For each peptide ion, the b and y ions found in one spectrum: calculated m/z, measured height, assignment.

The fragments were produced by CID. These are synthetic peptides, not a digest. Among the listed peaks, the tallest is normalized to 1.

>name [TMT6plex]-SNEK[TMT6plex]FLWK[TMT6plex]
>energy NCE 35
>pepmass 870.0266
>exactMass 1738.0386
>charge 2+
[317.202] 0.060 (b1)
[376.276] 0.960 (y1)
[431.245] 0.230 (b2)
[459.276] 0.070 (b4²⁺)
[532.811] 0.230 (b5²⁺)
[560.288] 0.480 (b3)
[562.355] 1.000 (y2)
[589.353] 0.400 (b6²⁺)
[590.386] 0.780 (y5²⁺)
[654.908] 0.260 (y6²⁺)
[675.439] 0.550 (y3)
[682.392] 0.530 (b7²⁺)
[711.929] 0.550 (y7²⁺)
[822.508] 0.710 (y4)
[917.546] 0.360 (b4)
[1064.614] 0.720 (b5)
[1177.698] 0.960 (b6)
[1179.765] 0.600 (y5)
[1308.808] 0.120 (y6)
[1363.777] 0.650 (b7)
[1422.851] 0.100 (y7)

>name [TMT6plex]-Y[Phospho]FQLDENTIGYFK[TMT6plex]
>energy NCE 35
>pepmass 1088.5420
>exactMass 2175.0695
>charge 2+
[376.276] 0.190 (y1)
[473.200] 0.140 (b1)
[523.344] 0.220 (y2)
[620.268] 0.070 (b2)
[686.407] 0.130 (y3)
[714.882] 0.010 (y10²⁺)
[743.429] 0.770 (y4)
[748.327] 0.210 (b3)
[856.513] 0.220 (y5)
[861.411] 0.200 (b4)
[957.561] 0.200 (y6)
[976.438] 1.000 (b5)
[1071.604] 0.270 (y7)
[1105.480] 0.170 (b6)
[1200.646] 0.700 (y8)
[1219.523] 0.140 (b7)
[1315.673] 0.240 (y9)
[1320.571] 0.030 (b8)
[1428.757] 0.140 (y10)
[1433.655] 0.050 (b9)
[1490.677] 0.070 (b10)
[1556.816] 0.070 (y11)
[1653.740] 0.110 (b11)
[1703.884] 0.100 (y12)
[1800.808] 0.100 (b12)

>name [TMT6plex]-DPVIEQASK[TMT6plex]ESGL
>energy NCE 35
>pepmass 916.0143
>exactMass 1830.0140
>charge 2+
[345.197] 0.690 (b1)
[442.250] 0.070 (b2)
[541.318] 0.280 (b3)
[645.859] 0.030 (y10²⁺)
[654.402] 0.290 (b4)
[713.919] 0.190 (b9²⁺)
[743.919] 0.080 (y12²⁺)
[762.456] 0.110 (y5)
[778.440] 0.730 (b10²⁺)
[783.445] 0.350 (b5)
[821.956] 0.390 (b11²⁺)
[849.488] 0.340 (y6)
[850.467] 0.260 (b12²⁺)
[920.525] 0.170 (y7)
[982.541] 0.160 (b7)
[1048.584] 0.320 (y8)
[1069.573] 0.060 (b8)
[1177.626] 0.480 (y9)
[1290.710] 0.260 (y10)
[1389.779] 0.030 (y11)
[1486.831] 1.000 (y12)

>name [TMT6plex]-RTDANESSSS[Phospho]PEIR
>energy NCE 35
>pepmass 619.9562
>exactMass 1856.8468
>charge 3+
[175.119] 0.020 (y1)
[244.163] 0.030 (b2²⁺)
[257.653] 0.020 (y4²⁺)
[288.203] 0.360 (y2)
[301.677] 0.210 (b3²⁺)
[337.195] 0.030 (b4²⁺)
[341.152] 0.010 (y5²⁺)
[386.271] 0.050 (b1)
[394.217] 0.050 (b5²⁺)
[417.246] 0.030 (y3)
[428.184] 0.040 (y7²⁺)
[458.738] 0.310 (b6²⁺)
[471.700] 0.060 (y8²⁺)
[487.319] 0.070 (b2)
[502.254] 0.170 (b7²⁺)
[514.298] 0.970 (y4)
[536.221] 0.130 (y9²⁺)
[545.770] 0.180 (b8²⁺)
[589.286] 0.680 (b9²⁺)
[593.243] 0.560 (y10²⁺)
[602.346] 1.000 (b3)
[672.785] 0.040 (b10²⁺)
[673.383] 0.050 (b4)
[681.297] 0.040 (y5)
[686.275] 0.040 (y12²⁺)
[721.312] 0.030 (b11²⁺)
[736.799] 0.230 (y13²⁺)
[768.329] 0.040 (y6)
[785.833] 0.370 (b12²⁺)
[787.426] 0.090 (b5)
[842.375] 0.210 (b13²⁺)
[855.361] 0.020 (y7)
[916.469] 0.030 (b6)
[942.393] 0.040 (y8)
[1003.501] 0.020 (b7)
[1071.435] 0.020 (y9)
[1090.533] 0.010 (b8)
[1256.516] 0.040 (y11)

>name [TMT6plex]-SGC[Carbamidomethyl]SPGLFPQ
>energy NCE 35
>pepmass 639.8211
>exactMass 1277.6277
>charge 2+
[244.129] 0.500 (y2)
[391.198] 0.240 (y3)
[504.282] 0.020 (y4)
[534.254] 0.020 (b3)
[621.286] 0.140 (b4)
[658.356] 0.090 (y6)
[775.361] 0.010 (b6)
[888.445] 0.330 (b7)
[1035.513] 1.000 (b8)

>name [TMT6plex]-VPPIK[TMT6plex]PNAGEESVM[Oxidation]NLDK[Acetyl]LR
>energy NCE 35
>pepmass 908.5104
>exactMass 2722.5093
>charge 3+
[329.239] 0.170 (b1)
[458.309] 0.100 (y3)
[497.347] 0.040 (b5²⁺)
[573.336] 0.020 (y4)
[602.895] 0.020 (b7²⁺)
[631.824] 0.020 (y10²⁺)
[636.428] 0.010 (b4)
[638.413] 0.030 (b8²⁺)
[666.924] 0.030 (b9²⁺)
[686.420] 0.010 (y5)
[724.856] 0.010 (y12²⁺)
[731.445] 0.030 (b10²⁺)
[795.966] 0.060 (b11²⁺)
[800.462] 0.160 (y6)
[839.482] 0.040 (b12²⁺)
[865.923] 0.040 (y15²⁺)
[947.498] 0.040 (y7)
[962.534] 0.020 (b14²⁺)
[993.686] 0.020 (b5)
[1019.556] 0.020 (b15²⁺)
[1044.552] 0.030 (y16²⁺)
[1046.566] 0.010 (y8)
[1076.098] 0.020 (b16²⁺)
[1133.598] 0.160 (y9)
[1149.620] 0.040 (y18²⁺)
[1198.146] 1.000 (y19²⁺)
[1218.664] 0.010 (b18²⁺)
[1262.641] 0.040 (y10)
[1275.206] 0.020 (b19²⁺)
[1275.819] 0.040 (b8)
[1448.705] 0.020 (y12)
[1730.838] 0.030 (y15)

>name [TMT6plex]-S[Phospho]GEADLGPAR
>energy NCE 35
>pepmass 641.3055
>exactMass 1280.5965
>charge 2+
[343.209] 0.020 (y3)
[397.169] 0.060 (b1)
[400.230] 0.060 (y4)
[414.714] 0.010 (y8²⁺)
[454.190] 0.010 (b2)
[513.314] 1.000 (y5)
[583.233] 0.190 (b3)
[628.341] 0.030 (y6)
[654.270] 0.030 (b4)
[699.378] 0.080 (y7)
[769.297] 0.540 (b5)
[828.421] 0.010 (y8)
[882.381] 0.050 (b6)
[885.442] 0.120 (y9)
[939.402] 0.030 (b7)
[1107.492] 0.020 (b9)

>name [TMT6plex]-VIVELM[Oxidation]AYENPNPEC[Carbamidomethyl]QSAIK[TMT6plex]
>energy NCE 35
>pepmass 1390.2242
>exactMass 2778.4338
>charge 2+
[442.323] 0.069 (b2)
[489.360] 0.034 (y2)
[541.391] 0.069 (b3)
[560.397] 0.069 (y3)
[647.429] 0.103 (y4)
[670.434] 0.207 (b4)
[783.518] 0.241 (b5)
[930.553] 0.172 (b6)
[935.518] 0.138 (y6)
[1001.590] 0.310 (b7)
[1055.511] 0.069 (y16²⁺)
[1064.561] 0.034 (y7)
[1120.032] 0.069 (y17²⁺)
[1161.614] 0.517 (y8)
[1164.654] 0.345 (b8)
[1226.109] 0.069 (y19²⁺)
[1275.656] 0.207 (y9)
[1293.696] 0.621 (b9)
[1372.709] 1.000 (y10)
[1407.739] 0.621 (b10)
[1486.752] 0.724 (y11)
[1504.792] 0.069 (b11)
[1615.795] 0.414 (y12)
[1618.835] 0.241 (b12)
[1778.858] 0.310 (y13)
[1844.930] 0.069 (b14)
[1849.895] 0.207 (y14)
[1996.931] 0.172 (y15)

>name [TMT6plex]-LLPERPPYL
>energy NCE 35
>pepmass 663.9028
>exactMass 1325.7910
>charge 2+
[295.165] 0.020 (y2)
[343.254] 0.560 (b1)
[392.218] 0.050 (y3)
[419.771] 0.100 (b5²⁺)
[436.237] 0.010 (y7²⁺)
[456.338] 0.730 (b2)
[468.297] 0.020 (b6²⁺)
[489.271] 0.530 (y4)
[492.779] 0.010 (y8²⁺)
[516.824] 0.020 (b7²⁺)
[553.391] 0.010 (b3)
[598.355] 0.250 (b8²⁺)
[645.372] 0.150 (y5)
[682.434] 0.140 (b4)
[774.414] 0.020 (y6)
[838.535] 0.260 (b5)
[871.467] 1.000 (y7)
[984.551] 0.450 (y8)

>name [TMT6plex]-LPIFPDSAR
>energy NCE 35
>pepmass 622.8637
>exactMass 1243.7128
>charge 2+
[333.188] 0.310 (y3)
[343.254] 0.440 (b1)
[440.307] 0.010 (b2)
[545.268] 0.050 (y5)
[553.391] 0.060 (b3)
[692.336] 0.050 (y6)
[700.460] 0.160 (b4)
[805.420] 0.020 (y7)
[902.473] 1.000 (y8)
[912.539] 0.330 (b6)
[999.571] 0.010 (b7)
[1070.608] 0.030 (b8)

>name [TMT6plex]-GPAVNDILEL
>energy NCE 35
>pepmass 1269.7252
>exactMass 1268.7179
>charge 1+
[455.282] 0.060 (b3)
[554.350] 0.130 (b4)
[668.393] 0.100 (b5)
[783.420] 1.000 (b6)
[896.504] 0.420 (b7)
[983.541] 0.050 (y9)
[1009.588] 0.510 (b8)
[1138.631] 0.870 (b9)